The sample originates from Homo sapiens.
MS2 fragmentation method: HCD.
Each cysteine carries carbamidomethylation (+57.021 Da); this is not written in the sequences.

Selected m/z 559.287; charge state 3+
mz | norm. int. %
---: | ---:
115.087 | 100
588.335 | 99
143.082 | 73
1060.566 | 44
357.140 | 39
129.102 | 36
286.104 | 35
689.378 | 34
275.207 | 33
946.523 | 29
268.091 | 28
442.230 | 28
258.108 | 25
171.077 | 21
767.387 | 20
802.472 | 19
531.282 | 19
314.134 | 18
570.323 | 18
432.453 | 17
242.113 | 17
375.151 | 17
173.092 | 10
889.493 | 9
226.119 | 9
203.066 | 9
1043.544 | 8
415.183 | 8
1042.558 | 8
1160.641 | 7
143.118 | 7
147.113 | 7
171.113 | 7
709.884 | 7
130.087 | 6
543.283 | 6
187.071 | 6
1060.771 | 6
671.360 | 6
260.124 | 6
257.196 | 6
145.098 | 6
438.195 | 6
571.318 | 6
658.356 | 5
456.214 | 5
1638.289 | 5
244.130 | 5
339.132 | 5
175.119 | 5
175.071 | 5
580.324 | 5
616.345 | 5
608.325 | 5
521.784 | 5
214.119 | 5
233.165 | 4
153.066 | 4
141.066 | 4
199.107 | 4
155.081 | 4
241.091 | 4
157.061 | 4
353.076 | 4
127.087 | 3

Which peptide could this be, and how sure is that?
AADSTAVNGSITPTDKK
Assignment confidence: high
Runners-up: none found

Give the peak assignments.
115.087  a2
129.102  y1-H2O
130.087  y1-NH3
143.082  b2
143.118  int(AV-CO)
145.098  int(TA-CO)
147.113  y1
155.081  int(TA-H2O)
171.113  int(AV)
173.092  int(TA)
175.071  int(DS-CO)
187.071  int(AD)
199.107  int(TP)
203.066  int(DS)
214.119  int(VN)
242.113  int(STA-H2O)
244.130  int(DK)
257.196  y2-H2O
258.108  b3
260.124  int(STA)
275.207  y2
314.134  int(PTD)
375.151  int(ADST)
415.183  int(TPTD)
442.230  int(PTDK)
521.784  y10-H2O++
570.323  y5-H2O
571.318  y5-NH3
580.324  y11++
588.335  y5
671.360  y6-H2O
689.378  y6
709.884  y14++
767.387  y15++
802.472  y7
889.493  y8
946.523  y9
1042.558  y10-H2O
1043.544  y10-NH3
1060.566  y10

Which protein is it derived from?
Cytokine-like nuclear factor N-PAC (GLYR1, Q49A26), residues 253 to 269.

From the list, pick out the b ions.
b2 and b3.

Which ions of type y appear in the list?
y1, y2, y5, y6, y7, y8, y9, y10, y11, y14 and y15.